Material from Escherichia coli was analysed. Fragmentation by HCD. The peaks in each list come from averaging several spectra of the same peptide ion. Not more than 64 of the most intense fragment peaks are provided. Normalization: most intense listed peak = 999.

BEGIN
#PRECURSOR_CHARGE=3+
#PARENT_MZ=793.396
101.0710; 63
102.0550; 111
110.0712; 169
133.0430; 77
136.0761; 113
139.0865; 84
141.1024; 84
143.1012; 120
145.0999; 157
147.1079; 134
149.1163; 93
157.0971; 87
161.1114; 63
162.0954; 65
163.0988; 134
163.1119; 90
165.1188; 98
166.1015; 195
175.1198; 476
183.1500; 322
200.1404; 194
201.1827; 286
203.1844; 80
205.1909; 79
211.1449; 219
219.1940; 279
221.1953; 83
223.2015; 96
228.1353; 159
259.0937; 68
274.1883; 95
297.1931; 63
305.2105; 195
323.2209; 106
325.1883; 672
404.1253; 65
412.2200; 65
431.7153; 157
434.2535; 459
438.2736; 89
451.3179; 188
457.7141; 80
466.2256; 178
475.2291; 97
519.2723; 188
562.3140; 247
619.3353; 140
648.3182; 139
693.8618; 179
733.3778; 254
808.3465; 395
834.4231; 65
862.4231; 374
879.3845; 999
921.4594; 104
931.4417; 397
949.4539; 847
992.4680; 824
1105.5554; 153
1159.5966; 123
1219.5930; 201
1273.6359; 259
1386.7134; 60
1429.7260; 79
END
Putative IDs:
  (itraq8)-EQGNESPLNIIAC(cam)ENMVR (confidence 99%)
Mods: an iTRAQ 8-plex tag on the N-terminus and carbamidomethylation on C13
Chemical formula: C91[13C]7H164N29[15N]O34S2
Matched intensity: 71%
Backbone bonds with an ion: 15 of 17
Protein: Mannitol-1-phosphate 5-dehydrogenase (mtlD, P09424)
Residues whose order the peaks leave open: P7-L8, N15-M16
What each peak is: immonium Q 101.0710; immonium E 102.0550; immonium C(cam) 133.0430; y1 175.1198; int(PL-28) 183.1500; int(LN-28) 200.1404; int(PL) 211.1449; int(LN) 228.1353; y2 274.1883; tag ion 305.2105; int(PLN) 325.1883; int(C(cam)EN) 404.1253; int(SPLN) 412.2200; b1 434.2535; int(PLNI) 438.2736; y4 519.2723; b2 562.3140; b3 619.3353; y5 648.3182; b4 733.3778; y6 808.3465; a5 834.4231; b5 862.4231; y7 879.3845; a6 921.4594; b6-18 931.4417; b6 949.4539; y8 992.4680; y9 1105.5554; b8 1159.5966; y10 1219.5930; b9 1273.6359; b10 1386.7134; y12 1429.7260